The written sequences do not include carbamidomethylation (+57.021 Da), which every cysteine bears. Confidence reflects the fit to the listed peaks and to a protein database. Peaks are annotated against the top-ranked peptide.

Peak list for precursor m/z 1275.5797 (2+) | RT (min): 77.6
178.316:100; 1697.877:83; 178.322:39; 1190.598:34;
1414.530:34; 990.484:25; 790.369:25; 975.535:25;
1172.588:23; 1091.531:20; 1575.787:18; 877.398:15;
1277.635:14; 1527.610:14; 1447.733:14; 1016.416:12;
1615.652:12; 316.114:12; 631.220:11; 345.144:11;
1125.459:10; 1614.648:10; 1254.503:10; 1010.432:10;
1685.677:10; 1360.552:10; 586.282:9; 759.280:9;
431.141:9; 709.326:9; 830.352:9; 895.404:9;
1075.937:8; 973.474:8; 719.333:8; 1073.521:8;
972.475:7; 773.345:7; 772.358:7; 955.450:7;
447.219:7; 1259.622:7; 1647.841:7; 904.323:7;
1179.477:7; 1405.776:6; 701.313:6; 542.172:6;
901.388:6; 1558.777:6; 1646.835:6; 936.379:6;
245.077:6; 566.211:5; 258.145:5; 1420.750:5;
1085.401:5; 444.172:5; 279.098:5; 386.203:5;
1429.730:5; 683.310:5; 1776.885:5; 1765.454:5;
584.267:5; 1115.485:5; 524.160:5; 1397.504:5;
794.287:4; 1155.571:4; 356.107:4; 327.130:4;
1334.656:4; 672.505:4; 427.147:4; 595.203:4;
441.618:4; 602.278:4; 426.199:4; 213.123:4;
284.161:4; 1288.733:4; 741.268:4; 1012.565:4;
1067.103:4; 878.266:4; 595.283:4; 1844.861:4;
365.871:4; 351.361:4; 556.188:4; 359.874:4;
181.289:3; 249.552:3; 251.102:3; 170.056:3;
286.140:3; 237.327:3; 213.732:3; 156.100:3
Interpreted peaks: y2 345.14, y7 904.32, y12 1360.55, b5 447.22, b8 719.33, b9 790.37, b10 877.40, b11 990.48, b12 1091.53, b13 1190.60, b14 1277.64, b15 1334.66, b16 1447.73, b17 1575.79, b18 1646.84, y9-H2O 1085.40, b8-H2O 701.31, b9-H2O 772.36, b9-NH3 773.35, b11-H2O 972.48, b12-H2O 1073.52, b13-H2O 1172.59, b14-H2O 1259.62, b16-H2O 1429.73, b17-NH3 1558.78, int SGL 258.15, int AED 316.11, int SGLQ 386.20, int DEAD 431.14, int QAED 444.17, b11-H2O 13C 973.47, b18 13C 1647.84
Best hit: SGSKSGNTASLTVSGLQAEDEADYY, 99%
PTMs: none; Elemental formula: C106H164N28O45; Precursor error: +1.7 ppm; Share of listed intensity explained: 35%; Backbone bonds with an ion: 13 of 24; Residues whose order the peaks leave open: S1-S5, G6-T8, E19-D23

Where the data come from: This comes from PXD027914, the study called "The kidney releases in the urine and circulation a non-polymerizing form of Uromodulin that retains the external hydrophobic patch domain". The analysed material came from Homo sapiens. Sample conditions: method: Orbitrap Fusion Lumos, chymotrypsin digest, EThcD. Peptides were generated by digestion with chymotrypsin. The fragmentation method was HCD.